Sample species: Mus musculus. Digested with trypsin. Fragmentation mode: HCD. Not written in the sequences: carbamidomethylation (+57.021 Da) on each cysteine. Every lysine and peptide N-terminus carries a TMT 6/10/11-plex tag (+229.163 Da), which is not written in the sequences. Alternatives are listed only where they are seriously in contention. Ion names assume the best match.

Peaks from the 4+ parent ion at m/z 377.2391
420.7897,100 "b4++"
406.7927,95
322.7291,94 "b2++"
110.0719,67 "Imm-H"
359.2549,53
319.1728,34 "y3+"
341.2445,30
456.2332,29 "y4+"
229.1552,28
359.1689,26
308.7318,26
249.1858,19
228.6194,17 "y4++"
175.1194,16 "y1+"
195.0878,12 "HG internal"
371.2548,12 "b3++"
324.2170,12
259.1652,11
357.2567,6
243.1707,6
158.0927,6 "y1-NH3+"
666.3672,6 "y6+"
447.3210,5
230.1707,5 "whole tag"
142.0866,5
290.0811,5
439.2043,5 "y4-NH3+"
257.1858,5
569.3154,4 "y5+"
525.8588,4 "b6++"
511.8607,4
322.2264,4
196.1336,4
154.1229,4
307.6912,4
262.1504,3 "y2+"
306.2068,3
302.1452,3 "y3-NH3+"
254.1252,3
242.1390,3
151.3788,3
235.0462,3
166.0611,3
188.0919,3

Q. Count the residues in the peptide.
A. 10 amino acid residues.

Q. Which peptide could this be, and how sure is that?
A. GKPVPIHGSR (very strong)

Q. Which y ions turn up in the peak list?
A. y1, y2, y3, y4, y5 and y6.

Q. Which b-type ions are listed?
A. b2, b3, b4 and b6.